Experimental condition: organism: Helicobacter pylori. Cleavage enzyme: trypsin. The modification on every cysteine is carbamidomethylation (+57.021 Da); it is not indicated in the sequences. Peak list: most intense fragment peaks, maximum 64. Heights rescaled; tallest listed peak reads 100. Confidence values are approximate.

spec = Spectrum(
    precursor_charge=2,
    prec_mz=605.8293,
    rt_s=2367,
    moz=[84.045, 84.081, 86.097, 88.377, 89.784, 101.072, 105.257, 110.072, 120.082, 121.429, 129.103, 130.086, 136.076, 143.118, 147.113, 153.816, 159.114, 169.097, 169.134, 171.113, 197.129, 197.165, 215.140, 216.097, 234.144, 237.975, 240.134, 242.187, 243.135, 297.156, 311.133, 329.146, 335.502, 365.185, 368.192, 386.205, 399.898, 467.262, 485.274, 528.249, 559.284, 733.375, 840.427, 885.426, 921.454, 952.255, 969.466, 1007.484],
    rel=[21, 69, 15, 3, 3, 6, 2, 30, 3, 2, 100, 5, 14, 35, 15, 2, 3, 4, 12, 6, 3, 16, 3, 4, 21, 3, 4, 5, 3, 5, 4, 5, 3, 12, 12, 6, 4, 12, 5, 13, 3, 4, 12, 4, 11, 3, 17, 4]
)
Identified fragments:
ion	m/z
y1 +K	147.113
y2 +S	234.144
y3 +M	365.185
y4 +Y	528.249
y7 +AQI	840.427
y8 +E	969.466
b2 +KI	242.187
y1-H2O	129.103
y1-NH3	130.086
internal-EAQ-H2O	311.133
internal-EAQ	329.146
E-H2O immonium	84.045
K-NH3 immonium	84.081
L/I immonium	86.097
Q immonium	101.072
Y immonium	136.076
Proposed peptides:
#1 KIEAQIYMSK, 0.99
Elemental formula: C54H91N13O16S
Precursor mass error: +1.1 ppm
Cleavages seen: 6 of 9
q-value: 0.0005
From protein: Protein translocase subunit SecY (secY, O25879)